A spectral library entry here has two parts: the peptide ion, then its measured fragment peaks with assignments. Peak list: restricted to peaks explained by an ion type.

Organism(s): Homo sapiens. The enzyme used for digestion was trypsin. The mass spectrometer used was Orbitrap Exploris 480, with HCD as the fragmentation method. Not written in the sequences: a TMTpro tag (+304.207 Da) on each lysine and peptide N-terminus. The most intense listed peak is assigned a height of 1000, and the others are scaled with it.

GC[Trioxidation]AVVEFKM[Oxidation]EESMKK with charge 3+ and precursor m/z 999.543
120.081  69 [imm(F)],
305.215  417 [cleaved tag],
334.242  70 [a1],
362.236  917 [b1],
451.320  353 [y1],
513.230  887 [b2],
556.272  258 [a3],
584.266  1000 [b3],
651.381  136 [int. SMK],
683.335  321 [b4],
709.420  63 [int. EFK],
782.400  77 [b5],
883.624  121 [y2],
1014.666  81 [y3],
1101.698  94 [y4],
1125.653  160 [y11-64^2],
1157.645  64 [y11^2],
1359.786  126 [y6],
1442.827  71 [y7-64]
How sure: highly likely, 90%